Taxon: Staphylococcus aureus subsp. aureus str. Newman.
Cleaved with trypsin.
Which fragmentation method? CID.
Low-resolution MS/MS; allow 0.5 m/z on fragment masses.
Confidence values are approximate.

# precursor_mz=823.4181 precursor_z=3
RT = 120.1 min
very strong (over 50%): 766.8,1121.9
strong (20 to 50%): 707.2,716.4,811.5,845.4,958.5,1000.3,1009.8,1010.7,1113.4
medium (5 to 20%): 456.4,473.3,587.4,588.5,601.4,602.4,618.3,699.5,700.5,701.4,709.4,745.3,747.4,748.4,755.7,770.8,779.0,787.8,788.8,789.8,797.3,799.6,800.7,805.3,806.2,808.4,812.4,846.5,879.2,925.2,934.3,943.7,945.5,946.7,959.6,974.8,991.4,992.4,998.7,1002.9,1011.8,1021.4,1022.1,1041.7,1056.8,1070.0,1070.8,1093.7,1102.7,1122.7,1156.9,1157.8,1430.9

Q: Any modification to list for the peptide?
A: No modifications to list.

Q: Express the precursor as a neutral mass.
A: Result 2467.232 Da; calc: (m/z − 1.00728) × 3.

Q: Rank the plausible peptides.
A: LIGWNQDTKPEDILENEINAR
Estimated confidence: 0.99

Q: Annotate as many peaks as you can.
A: 473.3 -> y4, 602.4 -> y5, 716.4 -> y6, 845.4 -> y7, 958.5 -> y8, 707.2 -> y12(2+), 770.8 -> y13(2+), 879.2 -> y15(2+), 1000.3 -> y17(2+), 1121.9 -> y19(2+), 1056.8 -> b9, 699.5 -> b12(2+), 998.7 -> b17(2+), 934.3 -> b16(2+) or y16-H2O(2+), 846.5 -> y7 isotope, 959.6 -> y8 isotope

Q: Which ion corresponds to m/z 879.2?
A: m/z 879.2 = y15(2+); the last 15 residues (DTKPEDILENEINAR), charge 2+.